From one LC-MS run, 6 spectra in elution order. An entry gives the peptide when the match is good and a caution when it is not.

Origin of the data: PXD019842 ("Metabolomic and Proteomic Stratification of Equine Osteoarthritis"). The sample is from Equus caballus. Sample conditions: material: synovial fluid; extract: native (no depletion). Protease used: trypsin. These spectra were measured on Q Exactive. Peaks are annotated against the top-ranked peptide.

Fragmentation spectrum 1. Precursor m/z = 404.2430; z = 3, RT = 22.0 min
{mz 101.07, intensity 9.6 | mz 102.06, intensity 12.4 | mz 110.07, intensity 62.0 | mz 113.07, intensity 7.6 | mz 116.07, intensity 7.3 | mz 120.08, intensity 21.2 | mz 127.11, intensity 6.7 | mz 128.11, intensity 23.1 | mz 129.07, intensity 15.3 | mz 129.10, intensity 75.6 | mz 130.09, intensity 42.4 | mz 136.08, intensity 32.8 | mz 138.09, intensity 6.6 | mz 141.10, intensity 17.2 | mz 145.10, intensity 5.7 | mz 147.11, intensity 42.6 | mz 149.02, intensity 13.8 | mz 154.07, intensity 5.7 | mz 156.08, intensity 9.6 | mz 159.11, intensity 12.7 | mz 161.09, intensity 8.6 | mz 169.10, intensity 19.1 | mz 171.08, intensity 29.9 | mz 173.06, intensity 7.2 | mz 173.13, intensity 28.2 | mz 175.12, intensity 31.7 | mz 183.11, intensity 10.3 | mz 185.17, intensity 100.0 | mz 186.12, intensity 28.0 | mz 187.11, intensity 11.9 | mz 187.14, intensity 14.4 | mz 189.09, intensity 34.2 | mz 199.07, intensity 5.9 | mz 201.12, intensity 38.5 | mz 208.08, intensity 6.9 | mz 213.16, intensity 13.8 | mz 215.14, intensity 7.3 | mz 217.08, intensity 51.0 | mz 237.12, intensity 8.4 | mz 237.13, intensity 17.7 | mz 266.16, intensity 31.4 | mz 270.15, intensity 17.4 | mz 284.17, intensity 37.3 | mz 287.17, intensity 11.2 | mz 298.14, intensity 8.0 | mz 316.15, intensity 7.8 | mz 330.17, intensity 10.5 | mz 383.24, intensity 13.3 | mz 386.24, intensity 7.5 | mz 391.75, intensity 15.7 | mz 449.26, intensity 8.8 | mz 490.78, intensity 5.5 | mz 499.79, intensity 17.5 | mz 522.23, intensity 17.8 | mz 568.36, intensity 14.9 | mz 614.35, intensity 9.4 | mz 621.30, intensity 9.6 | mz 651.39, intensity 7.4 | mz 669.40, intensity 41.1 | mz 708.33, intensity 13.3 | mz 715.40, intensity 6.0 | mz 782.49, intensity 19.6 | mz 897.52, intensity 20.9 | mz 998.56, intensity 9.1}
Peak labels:
m/z 147.11: y1
m/z 284.17: y2
m/z 383.24: y3
m/z 568.36: y4
m/z 669.40: y5
m/z 782.49: y6
m/z 391.75: y6(2+)
m/z 897.52: y7
m/z 449.26: y7(2+)
m/z 998.56: y8
m/z 499.79: y8(2+)
m/z 213.16: b2
m/z 129.10: y1-18
m/z 130.09: y1-17
m/z 266.16: y2-18
m/z 651.39: y5-18
m/z 490.78: y8-18(2+)
m/z 185.17: a2
m/z 298.14: internal VTD-18
m/z 316.15: internal VTD
m/z 330.17: internal TDL
m/z 386.24: internal TK(cam)V
m/z 110.07: imm H
First choice: IVTDLTK(cam)VHK (prob. 35%) or LVTDLTK(cam)VHK (prob. 35%)
Leucine and isoleucine cannot be told apart here.

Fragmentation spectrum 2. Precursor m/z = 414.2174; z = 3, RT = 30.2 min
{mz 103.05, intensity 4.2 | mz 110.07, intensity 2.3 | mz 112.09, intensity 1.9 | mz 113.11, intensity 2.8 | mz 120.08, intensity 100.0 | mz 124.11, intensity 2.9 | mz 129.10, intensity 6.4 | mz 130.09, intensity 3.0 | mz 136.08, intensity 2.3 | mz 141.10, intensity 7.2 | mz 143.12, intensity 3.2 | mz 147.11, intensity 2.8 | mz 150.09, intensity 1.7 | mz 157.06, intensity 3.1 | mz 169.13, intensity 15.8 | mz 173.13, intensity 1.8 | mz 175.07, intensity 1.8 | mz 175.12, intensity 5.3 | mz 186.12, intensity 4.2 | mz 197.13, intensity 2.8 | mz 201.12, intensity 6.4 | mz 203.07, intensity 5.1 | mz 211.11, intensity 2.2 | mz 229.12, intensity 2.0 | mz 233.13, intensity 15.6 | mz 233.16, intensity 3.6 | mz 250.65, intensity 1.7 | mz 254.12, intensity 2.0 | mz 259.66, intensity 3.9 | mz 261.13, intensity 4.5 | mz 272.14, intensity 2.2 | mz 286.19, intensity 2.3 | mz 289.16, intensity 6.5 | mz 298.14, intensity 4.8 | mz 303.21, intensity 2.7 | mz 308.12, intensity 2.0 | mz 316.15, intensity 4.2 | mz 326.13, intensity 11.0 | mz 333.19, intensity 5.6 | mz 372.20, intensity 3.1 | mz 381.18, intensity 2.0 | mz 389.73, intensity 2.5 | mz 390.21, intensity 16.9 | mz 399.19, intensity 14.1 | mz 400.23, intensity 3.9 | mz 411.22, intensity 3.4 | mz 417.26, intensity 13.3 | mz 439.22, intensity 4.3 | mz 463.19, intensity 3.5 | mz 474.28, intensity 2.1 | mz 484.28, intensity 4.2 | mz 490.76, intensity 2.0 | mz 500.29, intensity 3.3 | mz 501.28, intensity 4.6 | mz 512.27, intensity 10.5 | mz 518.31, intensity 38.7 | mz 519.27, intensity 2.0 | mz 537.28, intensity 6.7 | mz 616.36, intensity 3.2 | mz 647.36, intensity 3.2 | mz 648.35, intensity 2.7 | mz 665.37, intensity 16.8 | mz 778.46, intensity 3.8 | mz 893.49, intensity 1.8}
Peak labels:
m/z 147.11: y1
m/z 303.21: y2
m/z 417.26: y3
m/z 518.31: y4
m/z 259.66: y4(2+)
m/z 665.37: y5
m/z 333.19: y5(2+)
m/z 778.46: y6
m/z 389.73: y6(2+)
m/z 893.49: y7
m/z 490.76: y8(2+)
m/z 261.13: b2
m/z 463.19: b4
m/z 129.10: y1-18
m/z 130.09: y1-17
m/z 286.19: y2-17
m/z 400.23: y3-17
m/z 500.29: y4-18
m/z 501.28: y4-17
m/z 250.65: y4-18(2+)
m/z 647.36: y5-18
m/z 648.35: y5-17
m/z 197.13: b2-64
m/z 399.19: b4-64
m/z 512.27: b5-64
m/z 233.13: a2
m/z 173.13: internal LS-28
m/z 175.07: internal SD-28
m/z 201.12: internal LS
m/z 203.07: internal SD
m/z 229.12: internal DL
m/z 298.14: internal LSD-18
m/z 316.15: internal LSD
m/z 372.20: internal TNR
m/z 519.27: internal FTNR
m/z 112.09: imm R-17
m/z 120.08: imm F
First choice: M(ox)LSDLFTNRK (prob. 99%)
Formula: C53H89N15O17S
Specificity: one end was not made by the enzyme
Residues whose order the peaks leave open: M1-L2

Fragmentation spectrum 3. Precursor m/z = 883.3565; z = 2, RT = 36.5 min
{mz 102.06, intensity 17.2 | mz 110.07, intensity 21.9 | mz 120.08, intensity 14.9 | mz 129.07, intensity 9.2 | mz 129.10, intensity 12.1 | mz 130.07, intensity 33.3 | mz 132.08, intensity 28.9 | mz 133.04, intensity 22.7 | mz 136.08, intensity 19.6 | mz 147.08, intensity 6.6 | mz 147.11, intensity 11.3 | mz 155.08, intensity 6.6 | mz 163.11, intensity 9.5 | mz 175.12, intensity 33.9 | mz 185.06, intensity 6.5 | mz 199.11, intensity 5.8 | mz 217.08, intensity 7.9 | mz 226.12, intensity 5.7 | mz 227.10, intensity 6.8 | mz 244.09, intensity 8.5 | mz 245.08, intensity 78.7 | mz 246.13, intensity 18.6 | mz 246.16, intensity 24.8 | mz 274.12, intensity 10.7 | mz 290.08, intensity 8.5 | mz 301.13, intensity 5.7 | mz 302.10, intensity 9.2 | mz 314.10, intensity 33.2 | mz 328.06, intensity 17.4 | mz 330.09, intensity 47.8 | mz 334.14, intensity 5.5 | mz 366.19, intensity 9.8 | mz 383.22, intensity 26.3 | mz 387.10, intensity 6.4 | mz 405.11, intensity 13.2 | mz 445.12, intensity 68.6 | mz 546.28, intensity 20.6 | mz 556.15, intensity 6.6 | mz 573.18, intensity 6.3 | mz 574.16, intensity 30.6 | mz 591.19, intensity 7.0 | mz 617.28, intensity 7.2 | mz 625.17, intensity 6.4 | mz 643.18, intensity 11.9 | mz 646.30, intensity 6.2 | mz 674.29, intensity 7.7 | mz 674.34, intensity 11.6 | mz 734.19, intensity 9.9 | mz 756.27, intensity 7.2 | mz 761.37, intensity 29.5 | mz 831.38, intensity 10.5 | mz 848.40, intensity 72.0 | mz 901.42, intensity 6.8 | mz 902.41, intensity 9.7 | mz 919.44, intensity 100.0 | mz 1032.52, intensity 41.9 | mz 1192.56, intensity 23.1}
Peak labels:
m/z 175.12: y1
m/z 246.16: y2
m/z 383.22: y3
m/z 546.28: y4
m/z 674.34: y5
m/z 761.37: y6
m/z 848.40: y7
m/z 919.44: y8
m/z 1032.52: y9
m/z 1192.56: y10
m/z 330.09: b2
m/z 445.12: b3
m/z 574.16: b4
m/z 734.19: b5
m/z 366.19: y3-17
m/z 831.38: y7-17
m/z 901.42: y8-18
m/z 902.41: y8-17
m/z 556.15: b4-18
m/z 302.10: a2
m/z 217.08: internal DE-28
m/z 245.08: internal DE
m/z 246.13: internal C(cam)L-28
m/z 274.12: internal C(cam)L
m/z 290.08: internal EC(cam)
m/z 301.13: internal YH
m/z 387.10: internal DEC(cam)-18
m/z 405.11: internal DEC(cam)
m/z 591.19: internal WDEC(cam)
m/z 102.06: imm E
m/z 110.07: imm H
m/z 133.04: imm C(cam)
m/z 136.08: imm Y
First choice: C(pyrocam)WDEC(cam)LASSQYHAR (prob. 75%)

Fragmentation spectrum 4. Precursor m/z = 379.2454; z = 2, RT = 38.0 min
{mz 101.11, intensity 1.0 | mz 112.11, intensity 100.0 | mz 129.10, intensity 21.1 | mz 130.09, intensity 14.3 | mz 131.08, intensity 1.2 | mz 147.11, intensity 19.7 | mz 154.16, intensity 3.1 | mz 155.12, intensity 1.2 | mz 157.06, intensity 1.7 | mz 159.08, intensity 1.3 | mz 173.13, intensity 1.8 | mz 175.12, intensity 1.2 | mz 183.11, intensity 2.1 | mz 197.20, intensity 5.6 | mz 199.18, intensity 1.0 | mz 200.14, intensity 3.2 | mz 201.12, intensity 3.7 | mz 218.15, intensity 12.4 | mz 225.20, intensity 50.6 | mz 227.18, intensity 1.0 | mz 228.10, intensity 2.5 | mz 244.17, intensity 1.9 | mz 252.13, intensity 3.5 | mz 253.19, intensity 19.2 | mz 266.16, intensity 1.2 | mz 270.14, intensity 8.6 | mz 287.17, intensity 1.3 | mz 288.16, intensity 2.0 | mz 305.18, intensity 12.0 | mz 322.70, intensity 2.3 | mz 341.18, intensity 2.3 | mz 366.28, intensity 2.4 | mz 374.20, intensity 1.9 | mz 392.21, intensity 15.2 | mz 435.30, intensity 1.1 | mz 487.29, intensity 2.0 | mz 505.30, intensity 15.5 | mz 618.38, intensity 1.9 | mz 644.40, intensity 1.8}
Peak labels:
m/z 147.11: y1
m/z 218.15: y2
m/z 305.18: y3
m/z 392.21: y4
m/z 505.30: y5
m/z 618.38: y6
m/z 253.19: b2
m/z 366.28: b3
m/z 129.10: y1-18
m/z 130.09: y1-17
m/z 200.14: y2-18
m/z 201.12: y2-17
m/z 287.17: y3-18
m/z 288.16: y3-17
m/z 374.20: y4-18
m/z 487.29: y5-18
m/z 435.30: b4-18
m/z 112.11: a1
m/z 225.20: a2
m/z 131.08: internal SA-28
m/z 159.08: internal SA
m/z 199.18: internal LL-28
m/z 227.18: internal LL
m/z 101.11: imm K
First choice: (+26)-ILLSSAK (prob. 85%)
Residues whose order the peaks leave open: none

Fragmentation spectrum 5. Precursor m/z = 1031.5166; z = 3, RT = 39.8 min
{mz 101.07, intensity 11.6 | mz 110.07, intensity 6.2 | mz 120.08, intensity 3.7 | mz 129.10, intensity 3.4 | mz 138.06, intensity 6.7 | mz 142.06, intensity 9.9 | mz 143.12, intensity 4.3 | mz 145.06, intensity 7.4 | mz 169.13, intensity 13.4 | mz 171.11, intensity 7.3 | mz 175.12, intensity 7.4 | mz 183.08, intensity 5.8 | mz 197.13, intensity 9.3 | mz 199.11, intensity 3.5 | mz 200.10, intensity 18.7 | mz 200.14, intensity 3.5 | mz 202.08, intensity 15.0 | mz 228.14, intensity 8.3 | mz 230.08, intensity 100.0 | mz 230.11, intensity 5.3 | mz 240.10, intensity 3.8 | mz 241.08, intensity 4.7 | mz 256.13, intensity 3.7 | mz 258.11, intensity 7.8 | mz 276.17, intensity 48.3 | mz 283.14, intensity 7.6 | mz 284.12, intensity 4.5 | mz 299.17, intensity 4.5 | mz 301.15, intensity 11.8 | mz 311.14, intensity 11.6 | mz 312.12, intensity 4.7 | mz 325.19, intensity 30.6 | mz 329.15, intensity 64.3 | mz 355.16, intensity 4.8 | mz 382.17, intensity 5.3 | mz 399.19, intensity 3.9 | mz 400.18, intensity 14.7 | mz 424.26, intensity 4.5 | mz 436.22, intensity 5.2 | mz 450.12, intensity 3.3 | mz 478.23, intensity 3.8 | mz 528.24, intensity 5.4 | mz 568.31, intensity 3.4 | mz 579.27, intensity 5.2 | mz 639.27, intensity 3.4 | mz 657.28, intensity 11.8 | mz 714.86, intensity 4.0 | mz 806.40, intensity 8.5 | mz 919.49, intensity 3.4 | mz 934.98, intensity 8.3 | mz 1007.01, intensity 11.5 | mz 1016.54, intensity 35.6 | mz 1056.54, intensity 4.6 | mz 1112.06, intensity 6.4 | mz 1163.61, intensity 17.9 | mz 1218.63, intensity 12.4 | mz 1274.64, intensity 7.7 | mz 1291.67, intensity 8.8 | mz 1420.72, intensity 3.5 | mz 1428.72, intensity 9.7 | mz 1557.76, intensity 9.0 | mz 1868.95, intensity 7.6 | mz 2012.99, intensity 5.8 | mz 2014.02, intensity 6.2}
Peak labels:
m/z 175.12: y1
m/z 276.17: y2
m/z 478.23: y4
m/z 579.27: y5
m/z 806.40: y8
m/z 919.49: y9
m/z 1016.54: y10
m/z 1163.61: y11
m/z 1291.67: y12
m/z 1428.72: y13
m/z 714.86: y13(2+)
m/z 1557.76: y14
m/z 1868.95: y17
m/z 934.98: y17(2+)
m/z 1007.01: y19(2+)
m/z 1056.54: y20(2+)
m/z 1218.63: y23(2+)
m/z 230.08: b2
m/z 329.15: b3
m/z 400.18: b4
m/z 528.24: b5
m/z 657.28: b6
m/z 1274.64: y12-17
m/z 1112.06: y21-17(2+)
m/z 311.14: b3-18
m/z 382.17: b4-18
m/z 639.27: b6-18
m/z 145.06: a1
m/z 202.08: a2
m/z 301.15: a3
m/z 143.12: internal VA-28
m/z 169.13: internal PV-28
m/z 171.11: internal VA
m/z 197.13: internal PV
m/z 199.11: internal PT
m/z 200.10: internal AQ
m/z 200.14: internal VQ-28
m/z 228.14: internal VQ
m/z 230.11: internal QE-28
m/z 240.10: internal QE-18
m/z 258.11: internal QE
m/z 299.17: internal VAQ
m/z 325.19: internal PVQ
m/z 355.16: internal QEP
m/z 424.26: internal PVQV
m/z 568.31: internal PVQVGS
m/z 101.07: imm Q
m/z 110.07: imm H
m/z 120.08: imm F
First choice: (cam)-DGVAQEPVQVGSPTIEHQFPLGAVTSDTR (prob. 60%) or D(cam)GVAQEPVQVGSPTIEHQFPLGAVTSDTR (prob. 10%)
Localization is not certain.

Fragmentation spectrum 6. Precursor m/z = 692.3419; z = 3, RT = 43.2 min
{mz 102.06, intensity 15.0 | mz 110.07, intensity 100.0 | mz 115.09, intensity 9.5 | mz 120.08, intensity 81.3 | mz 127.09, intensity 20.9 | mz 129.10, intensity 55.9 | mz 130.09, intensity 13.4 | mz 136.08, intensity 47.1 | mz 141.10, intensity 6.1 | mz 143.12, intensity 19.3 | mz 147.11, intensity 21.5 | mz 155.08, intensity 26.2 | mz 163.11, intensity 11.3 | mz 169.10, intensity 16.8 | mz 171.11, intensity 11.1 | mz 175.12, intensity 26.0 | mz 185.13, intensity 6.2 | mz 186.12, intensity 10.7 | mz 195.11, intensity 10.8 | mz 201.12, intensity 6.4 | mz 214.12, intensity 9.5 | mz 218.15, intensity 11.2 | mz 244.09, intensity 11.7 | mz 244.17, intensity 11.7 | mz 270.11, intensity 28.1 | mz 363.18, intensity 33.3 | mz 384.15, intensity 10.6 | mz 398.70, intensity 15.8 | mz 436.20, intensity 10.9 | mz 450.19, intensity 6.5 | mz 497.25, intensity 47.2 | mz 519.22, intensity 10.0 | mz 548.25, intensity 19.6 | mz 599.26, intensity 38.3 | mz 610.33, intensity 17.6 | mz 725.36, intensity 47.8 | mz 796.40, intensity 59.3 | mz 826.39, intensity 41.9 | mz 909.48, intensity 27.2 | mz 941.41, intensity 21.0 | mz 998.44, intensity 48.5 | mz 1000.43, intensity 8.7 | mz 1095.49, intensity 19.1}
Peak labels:
m/z 175.12: y1
m/z 436.20: y3
m/z 599.26: y4
m/z 826.39: y7
m/z 941.41: y8
m/z 998.44: y9
m/z 1095.49: y10
m/z 548.25: y10(2+)
m/z 497.25: b4
m/z 610.33: b5
m/z 725.36: b6
m/z 363.18: b6(2+)
m/z 796.40: b7
m/z 398.70: b7(2+)
m/z 909.48: b8
m/z 195.11: b2-18
m/z 185.13: a2
m/z 127.09: internal PG-28
m/z 141.10: internal AP-28
m/z 143.12: internal GL-28
m/z 155.08: internal PG
m/z 169.10: internal AP
m/z 171.11: internal GL
m/z 270.11: internal PGD
m/z 384.15: internal PGDGG
m/z 110.07: imm H
m/z 120.08: imm F
m/z 136.08: imm Y
First choice: (+26)-VSFHLDALAPGDGGLYTC(cam)R (prob. 85%)
Residues whose order the peaks leave open: V1-H4, G13-L15, T17-C18